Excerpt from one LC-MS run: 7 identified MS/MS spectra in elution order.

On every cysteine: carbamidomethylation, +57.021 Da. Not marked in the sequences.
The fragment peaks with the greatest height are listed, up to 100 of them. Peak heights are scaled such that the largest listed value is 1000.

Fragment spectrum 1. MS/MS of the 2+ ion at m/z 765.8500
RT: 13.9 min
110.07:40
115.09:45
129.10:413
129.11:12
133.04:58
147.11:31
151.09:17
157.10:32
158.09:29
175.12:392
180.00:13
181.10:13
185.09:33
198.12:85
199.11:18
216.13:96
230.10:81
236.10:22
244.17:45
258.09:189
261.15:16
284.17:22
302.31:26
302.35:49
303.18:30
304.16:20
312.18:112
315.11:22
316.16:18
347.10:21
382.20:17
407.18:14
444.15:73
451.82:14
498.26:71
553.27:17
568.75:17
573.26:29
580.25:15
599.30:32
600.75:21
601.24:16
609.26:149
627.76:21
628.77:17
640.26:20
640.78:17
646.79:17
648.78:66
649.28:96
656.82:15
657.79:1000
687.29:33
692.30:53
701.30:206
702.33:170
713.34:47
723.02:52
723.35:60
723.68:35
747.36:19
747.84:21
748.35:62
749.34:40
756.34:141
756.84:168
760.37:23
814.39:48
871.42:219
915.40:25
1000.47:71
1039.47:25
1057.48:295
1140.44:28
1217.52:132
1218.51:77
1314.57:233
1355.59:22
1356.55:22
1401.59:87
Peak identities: [(175.12, "y1"), (312.18, "y2"), (498.26, "y3"), (599.30, "y4"), (713.34, "y5"), (814.39, "y6"), (871.42, "y7"), (1000.47, "y8"), (1057.48, "y9"), (1217.52, "y10"), (609.26, "y10^2+"), (1314.57, "y11"), (657.79, "y11^2+"), (1401.59, "y12"), (701.30, "y12^2+"), (216.13, "b2"), (1218.51, "b11"), (1355.59, "b12"), (158.09, "y1-17"), (1039.47, "y9-18"), (648.78, "y11-18^2+"), (649.28, "y11-17^2+"), (692.30, "y12-18^2+"), (198.12, "b2-18"), (199.11, "b2-17"), (600.75, "b11-18^2+"), (601.24, "b11-17^2+"), (756.34, "p-18^2+"), (756.84, "p-17^2+"), (157.10, "internal SP-28"), (185.09, "internal SP"), (230.10, "internal PC-28"), (258.09, "internal PC"), (315.11, "internal PCG"), (444.15, "internal PCGE"), (110.07, "immonium H"), (129.11, "immonium R"), (133.04, "immonium C(cam)")]
Best candidate: KSPCGEGTNTWHR selected as M+1 - 0.99

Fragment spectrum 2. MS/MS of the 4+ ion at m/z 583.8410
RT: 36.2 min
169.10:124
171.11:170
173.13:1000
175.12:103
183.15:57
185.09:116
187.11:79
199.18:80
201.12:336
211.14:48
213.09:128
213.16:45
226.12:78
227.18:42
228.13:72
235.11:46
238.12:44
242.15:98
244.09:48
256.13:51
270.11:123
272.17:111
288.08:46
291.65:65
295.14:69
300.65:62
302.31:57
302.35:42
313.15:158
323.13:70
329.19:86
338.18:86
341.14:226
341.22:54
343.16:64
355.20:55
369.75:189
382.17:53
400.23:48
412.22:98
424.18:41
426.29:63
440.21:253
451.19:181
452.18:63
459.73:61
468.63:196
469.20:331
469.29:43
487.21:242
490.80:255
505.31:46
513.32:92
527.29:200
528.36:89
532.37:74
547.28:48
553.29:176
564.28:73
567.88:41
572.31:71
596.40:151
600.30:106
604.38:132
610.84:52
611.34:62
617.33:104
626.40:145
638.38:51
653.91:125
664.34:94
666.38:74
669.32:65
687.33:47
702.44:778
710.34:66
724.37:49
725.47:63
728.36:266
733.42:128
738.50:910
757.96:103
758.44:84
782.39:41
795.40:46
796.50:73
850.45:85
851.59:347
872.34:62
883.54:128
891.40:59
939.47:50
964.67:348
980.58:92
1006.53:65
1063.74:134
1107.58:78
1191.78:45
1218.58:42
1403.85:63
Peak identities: [(175.12, "y1"), (272.17, "y2"), (528.36, "y4"), (738.50, "y6"), (369.75, "y6^2+"), (851.59, "y7"), (426.29, "y7^2+"), (964.67, "y8"), (1063.74, "y9"), (532.37, "y9^2+"), (567.88, "y10^2+"), (1191.78, "y11"), (596.40, "y11^2+"), (653.91, "y12^2+"), (702.44, "y13^2+"), (468.63, "y13^3+"), (201.12, "b2"), (600.30, "b7"), (687.33, "b8"), (757.96, "y14-17^2+"), (669.32, "b8-18"), (173.13, "a2"), (572.31, "a7"), (169.10, "internal PA"), (171.11, "internal AV"), (183.15, "internal LP-28"), (185.09, "internal PD-28"), (199.18, "internal IL-28"), (211.14, "internal LP"), (213.09, "internal PD"), (213.16, "internal VI"), (226.12, "internal QP"), (227.18, "internal IL"), (228.13, "internal GAV"), (242.15, "internal LQ"), (244.09, "internal DGA"), (270.11, "internal PDG"), (313.15, "internal PAGS"), (341.14, "internal QPD"), (341.22, "internal GAVI"), (343.16, "internal DGAV"), (440.21, "internal PDGAV"), (553.29, "internal PDGAVI")]
Best candidate: TVPAGSSSLQPDGAVILPIKKPR selected as M+1 - 0.99

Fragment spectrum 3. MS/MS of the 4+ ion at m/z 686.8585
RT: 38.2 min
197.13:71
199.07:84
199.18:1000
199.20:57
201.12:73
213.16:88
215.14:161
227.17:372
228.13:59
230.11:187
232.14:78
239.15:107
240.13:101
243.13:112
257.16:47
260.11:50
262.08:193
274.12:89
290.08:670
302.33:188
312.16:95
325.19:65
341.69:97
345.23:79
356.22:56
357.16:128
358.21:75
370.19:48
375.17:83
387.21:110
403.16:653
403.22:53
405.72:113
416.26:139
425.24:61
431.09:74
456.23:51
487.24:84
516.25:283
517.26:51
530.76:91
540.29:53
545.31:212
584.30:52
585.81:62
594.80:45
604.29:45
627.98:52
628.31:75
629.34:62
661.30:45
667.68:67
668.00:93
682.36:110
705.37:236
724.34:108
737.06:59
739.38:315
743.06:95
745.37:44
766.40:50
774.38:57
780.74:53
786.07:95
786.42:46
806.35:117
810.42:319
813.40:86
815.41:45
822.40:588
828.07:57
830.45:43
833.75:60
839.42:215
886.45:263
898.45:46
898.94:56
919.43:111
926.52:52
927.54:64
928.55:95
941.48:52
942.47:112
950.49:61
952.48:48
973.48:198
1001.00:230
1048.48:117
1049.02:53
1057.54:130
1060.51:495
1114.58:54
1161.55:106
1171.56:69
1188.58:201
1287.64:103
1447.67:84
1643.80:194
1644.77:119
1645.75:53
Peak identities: [(232.14, "y2"), (345.23, "y3"), (416.26, "y4"), (545.31, "y5"), (682.36, "y6"), (341.69, "y6^2+"), (739.38, "y7"), (370.19, "y7^2+"), (810.42, "y8"), (405.72, "y8^2+"), (973.48, "y9"), (487.24, "y9^2+"), (1060.51, "y10"), (530.76, "y10^2+"), (1188.58, "y11"), (594.80, "y11^2+"), (1287.64, "y12"), (1447.67, "y13"), (724.34, "y13^2+"), (1643.80, "y15"), (822.40, "y15^2+"), (886.45, "y16^2+"), (950.49, "y17^2+"), (1001.00, "y18^2+"), (667.68, "y18^3+"), (1057.54, "y19^2+"), (705.37, "y19^3+"), (743.06, "y20^3+"), (786.07, "y21^3+"), (839.42, "y22^3+"), (227.17, "b2"), (387.21, "b3"), (516.25, "b4"), (629.34, "b5"), (1171.56, "y11-17"), (813.40, "y15-18^2+"), (941.48, "y17-18^2+"), (1049.02, "y19-17^2+"), (199.18, "a2"), (197.13, "internal PV"), (215.14, "internal IT"), (228.13, "internal VQ"), (230.11, "internal TQ"), (243.13, "internal EI"), (257.16, "internal QK"), (260.11, "internal VC"), (262.08, "internal CE-28"), (274.12, "internal IC"), (290.08, "internal CE"), (356.22, "internal EII"), (357.16, "internal PVC"), (358.21, "internal TQK"), (403.16, "internal ICE"), (456.23, "internal PVCV")]
Best candidate: IICEIITQKPVCVQSYAGHEALGR selected as M+2 - 0.99

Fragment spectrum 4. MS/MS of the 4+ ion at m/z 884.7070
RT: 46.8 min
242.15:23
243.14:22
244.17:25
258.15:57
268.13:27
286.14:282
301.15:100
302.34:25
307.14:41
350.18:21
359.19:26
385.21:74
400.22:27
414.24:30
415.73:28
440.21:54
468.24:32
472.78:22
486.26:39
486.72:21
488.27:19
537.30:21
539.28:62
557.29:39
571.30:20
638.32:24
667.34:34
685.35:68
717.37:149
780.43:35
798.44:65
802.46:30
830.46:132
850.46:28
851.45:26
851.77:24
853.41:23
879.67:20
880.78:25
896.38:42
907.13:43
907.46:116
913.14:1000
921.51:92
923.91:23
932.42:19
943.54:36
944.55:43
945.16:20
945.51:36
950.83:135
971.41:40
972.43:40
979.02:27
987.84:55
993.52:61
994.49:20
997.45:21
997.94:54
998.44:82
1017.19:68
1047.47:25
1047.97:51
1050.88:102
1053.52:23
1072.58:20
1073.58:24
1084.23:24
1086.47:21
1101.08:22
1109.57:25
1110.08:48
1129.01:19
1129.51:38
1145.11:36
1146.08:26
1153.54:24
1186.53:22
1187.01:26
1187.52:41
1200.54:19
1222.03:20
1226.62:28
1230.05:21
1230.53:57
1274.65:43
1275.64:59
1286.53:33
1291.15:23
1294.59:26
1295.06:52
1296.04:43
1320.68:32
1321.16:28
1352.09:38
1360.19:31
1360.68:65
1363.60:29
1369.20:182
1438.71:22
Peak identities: [(921.51, "y17^2+"), (979.02, "y18^2+"), (1109.57, "y20^2+"), (1145.11, "y21^2+"), (1226.62, "y22^2+"), (851.77, "y23^3+"), (1320.68, "y24^2+"), (880.78, "y24^3+"), (1369.20, "y25^2+"), (913.14, "y25^3+"), (950.83, "y26^3+"), (993.52, "y27^3+"), (1017.19, "y28^3+"), (1050.88, "y29^3+"), (286.14, "b3"), (385.21, "b4"), (486.26, "b5"), (557.29, "b6"), (685.35, "b7"), (798.44, "b8"), (1101.08, "y20-17^2+"), (1360.19, "y25-18^2+"), (1360.68, "y25-17^2+"), (268.13, "b3-18"), (468.24, "b5-18"), (539.28, "b6-18"), (667.34, "b7-18"), (780.43, "b8-18"), (258.15, "a3"), (242.15, "internal QI"), (301.15, "internal TAQ"), (400.22, "internal VTAQ"), (1110.08, "y20^2+ isotope")]
Best candidate: DGLVTAQIPSTYANFDANGRPVGSQSSLIFRPR selected as M+1 - 0.90

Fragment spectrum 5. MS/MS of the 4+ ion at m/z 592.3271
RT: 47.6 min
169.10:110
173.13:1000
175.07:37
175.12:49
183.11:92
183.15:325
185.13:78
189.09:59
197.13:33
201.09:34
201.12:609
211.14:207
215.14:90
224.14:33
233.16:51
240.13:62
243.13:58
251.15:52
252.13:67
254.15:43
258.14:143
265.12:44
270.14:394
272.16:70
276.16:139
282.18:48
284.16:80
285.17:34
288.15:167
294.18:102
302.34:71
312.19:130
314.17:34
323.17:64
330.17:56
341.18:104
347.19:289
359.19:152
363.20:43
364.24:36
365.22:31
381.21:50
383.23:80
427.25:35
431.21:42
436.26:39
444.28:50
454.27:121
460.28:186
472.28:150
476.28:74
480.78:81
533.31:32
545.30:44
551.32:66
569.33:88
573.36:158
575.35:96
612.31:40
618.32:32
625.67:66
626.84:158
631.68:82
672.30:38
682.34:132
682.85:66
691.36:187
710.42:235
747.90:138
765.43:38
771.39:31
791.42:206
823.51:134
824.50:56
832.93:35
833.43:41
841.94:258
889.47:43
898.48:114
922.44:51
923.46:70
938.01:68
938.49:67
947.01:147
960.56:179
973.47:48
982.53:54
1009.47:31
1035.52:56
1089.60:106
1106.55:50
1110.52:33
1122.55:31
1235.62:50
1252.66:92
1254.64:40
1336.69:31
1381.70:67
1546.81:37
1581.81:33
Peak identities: [(276.16, "y2"), (347.19, "y3"), (460.28, "y4"), (573.36, "y5"), (710.42, "y6"), (823.51, "y7"), (960.56, "y8"), (480.78, "y8^2+"), (1089.60, "y9"), (545.30, "y9^2+"), (1252.66, "y10"), (626.84, "y10^2+"), (1381.70, "y11"), (691.36, "y11^2+"), (747.90, "y12^2+"), (1581.81, "y13"), (791.42, "y13^2+"), (841.94, "y14^2+"), (898.48, "y15^2+"), (947.01, "y16^2+"), (631.68, "y16^3+"), (982.53, "y17^2+"), (201.12, "b2"), (288.15, "b3"), (472.28, "b5"), (569.33, "b6"), (771.39, "b14^2+"), (258.14, "y2-18"), (330.17, "y3-17"), (618.32, "y10-17^2+"), (832.93, "y14-18^2+"), (833.43, "y14-17^2+"), (938.01, "y16-18^2+"), (938.49, "y16-17^2+"), (183.11, "b2-18"), (270.14, "b3-18"), (383.23, "b4-18"), (454.27, "b5-18"), (551.32, "b6-18"), (173.13, "a2"), (444.28, "a5"), (169.10, "internal AP"), (175.07, "internal SS"), (183.15, "internal PL-28"), (185.13, "internal IA"), (189.09, "internal TS"), (197.13, "internal LT-18"), (201.09, "internal AE"), (211.14, "internal PL"), (215.14, "internal LT"), (243.13, "internal LE"), (251.15, "internal HL"), (254.15, "internal SIA-18"), (272.16, "internal SIA"), (282.18, "internal IAP"), (294.18, "internal PLT-18"), (312.19, "internal PLT"), (314.17, "internal LAE"), (359.19, "internal SSIA"), (364.24, "internal LHL"), (427.25, "internal LLAE"), (431.21, "internal TSLE")]
Best candidate: LSSIAPLTSLEYEHLHLLAEK selected as M+2 - 0.99

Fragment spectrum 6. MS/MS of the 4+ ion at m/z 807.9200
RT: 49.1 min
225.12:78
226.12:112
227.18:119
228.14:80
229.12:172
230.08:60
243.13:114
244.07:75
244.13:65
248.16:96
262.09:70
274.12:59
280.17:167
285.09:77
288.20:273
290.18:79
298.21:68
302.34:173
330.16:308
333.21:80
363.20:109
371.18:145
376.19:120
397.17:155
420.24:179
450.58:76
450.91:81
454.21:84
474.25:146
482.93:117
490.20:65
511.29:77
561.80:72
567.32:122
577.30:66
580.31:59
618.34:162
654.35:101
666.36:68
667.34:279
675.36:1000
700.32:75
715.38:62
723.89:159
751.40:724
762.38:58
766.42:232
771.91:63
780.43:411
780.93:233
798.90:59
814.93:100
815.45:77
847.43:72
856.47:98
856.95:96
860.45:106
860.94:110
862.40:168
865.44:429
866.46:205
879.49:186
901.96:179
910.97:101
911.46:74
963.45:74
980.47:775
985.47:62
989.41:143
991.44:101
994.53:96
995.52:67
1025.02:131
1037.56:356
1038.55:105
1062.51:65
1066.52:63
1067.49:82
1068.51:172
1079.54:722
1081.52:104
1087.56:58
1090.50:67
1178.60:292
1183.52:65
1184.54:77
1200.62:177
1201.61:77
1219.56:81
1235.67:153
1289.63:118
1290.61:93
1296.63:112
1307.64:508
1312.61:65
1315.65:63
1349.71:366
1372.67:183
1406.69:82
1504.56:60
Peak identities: [(333.21, "y3"), (420.24, "y4"), (567.32, "y5"), (654.35, "y6"), (751.40, "y7"), (865.44, "y8"), (980.47, "y9"), (1079.54, "y10"), (1178.60, "y11"), (1307.64, "y12"), (1406.69, "y13"), (244.13, "b2"), (866.46, "b8"), (994.53, "b9"), (561.80, "b10^2+"), (1235.67, "b11"), (618.34, "b11^2+"), (1349.71, "b12"), (675.36, "b12^2+"), (450.58, "b12^3+"), (723.89, "b13^2+"), (482.93, "b13^3+"), (780.43, "b14^2+"), (860.45, "b15^2+"), (910.97, "b16^2+"), (1025.02, "b18^2+"), (847.43, "y8-18"), (963.45, "y9-17"), (1062.51, "y10-17"), (1289.63, "y12-18"), (1290.61, "y12-17"), (226.12, "b2-18"), (511.29, "b5-18"), (666.36, "b12-18^2+"), (715.38, "b13-17^2+"), (771.91, "b14-17^2+"), (901.96, "b16-18^2+"), (228.14, "internal LN"), (229.12, "internal VE"), (230.08, "internal DN"), (262.09, "internal CT"), (274.12, "internal LC"), (330.16, "internal TVE"), (371.18, "internal PLC"), (490.20, "internal CTVE"), (450.91, "b12^3+ isotope")]
Best candidate: DKTIASHIQQLNPLCTVEVVDNPSFSSVK selected as M+2 - 0.98

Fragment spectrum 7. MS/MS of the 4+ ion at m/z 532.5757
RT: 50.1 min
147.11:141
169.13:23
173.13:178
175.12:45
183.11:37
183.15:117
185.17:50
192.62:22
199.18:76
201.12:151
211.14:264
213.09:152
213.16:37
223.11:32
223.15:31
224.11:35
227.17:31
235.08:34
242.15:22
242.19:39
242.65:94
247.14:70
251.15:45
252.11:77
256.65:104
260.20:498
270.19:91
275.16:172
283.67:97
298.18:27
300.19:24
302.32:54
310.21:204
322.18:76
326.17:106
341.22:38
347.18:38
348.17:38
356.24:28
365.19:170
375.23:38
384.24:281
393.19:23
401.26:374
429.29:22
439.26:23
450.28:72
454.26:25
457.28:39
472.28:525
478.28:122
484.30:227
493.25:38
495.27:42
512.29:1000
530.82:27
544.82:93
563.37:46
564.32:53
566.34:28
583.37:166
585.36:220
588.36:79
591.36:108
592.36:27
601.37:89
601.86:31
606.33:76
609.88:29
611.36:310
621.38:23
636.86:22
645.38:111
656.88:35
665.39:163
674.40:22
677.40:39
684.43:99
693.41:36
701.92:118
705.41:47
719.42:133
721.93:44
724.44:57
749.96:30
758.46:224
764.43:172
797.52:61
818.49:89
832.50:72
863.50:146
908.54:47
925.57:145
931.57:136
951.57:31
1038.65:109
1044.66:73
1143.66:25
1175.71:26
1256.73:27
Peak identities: [(147.11, "y1"), (260.20, "y2"), (375.23, "y3"), (472.28, "y4"), (585.36, "y5"), (684.43, "y6"), (797.52, "y7"), (925.57, "y8"), (1038.65, "y9"), (1175.71, "y10"), (588.36, "y10^2+"), (645.38, "y11^2+"), (701.92, "y12^2+"), (758.46, "y13^2+"), (270.19, "b2"), (384.24, "b3"), (192.62, "b3^2+"), (512.29, "b4"), (256.65, "b4^2+"), (611.36, "b5"), (724.44, "b6"), (951.57, "b8"), (544.82, "b9^2+"), (601.37, "b10^2+"), (665.39, "b11^2+"), (721.93, "b12^2+"), (242.19, "y2-18"), (908.54, "y8-17"), (636.86, "y11-17^2+"), (693.41, "y12-17^2+"), (495.27, "b4-17"), (592.36, "b10-18^2+"), (656.88, "b11-17^2+"), (356.24, "a3"), (484.30, "a4"), (583.37, "a5"), (183.15, "internal LP-28"), (185.17, "internal VL-28"), (199.18, "internal LI-28"), (211.14, "internal LP"), (213.09, "internal PD"), (213.16, "internal VL"), (223.15, "internal HI-28"), (224.11, "internal NH-28"), (227.17, "internal LI"), (242.15, "internal IQ"), (251.15, "internal HI"), (252.11, "internal NH"), (310.21, "internal VLP"), (326.17, "internal LPD"), (341.22, "internal QVL"), (365.19, "internal INH"), (439.26, "internal LPDL"), (478.28, "internal LINH"), (493.25, "internal NHIQ")]
Best candidate: RLNQVLINHIQIVLPDLK selected as M+1 - 0.99

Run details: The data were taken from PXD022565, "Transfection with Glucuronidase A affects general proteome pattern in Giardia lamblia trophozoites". Sampled organism(s): Giardia duodenalis assemblage B. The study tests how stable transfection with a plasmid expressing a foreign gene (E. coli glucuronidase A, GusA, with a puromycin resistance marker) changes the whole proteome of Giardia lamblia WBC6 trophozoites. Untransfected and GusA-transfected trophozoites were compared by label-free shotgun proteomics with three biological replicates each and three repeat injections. The sample: strain: WBC6; material: trophozoites; genotype: wild type (untransfected); medium: modified TYI-S-33. Digestion was done with trypsin. The measurements used Q Exactive HF as the mass spectrometer and HCD for fragmentation.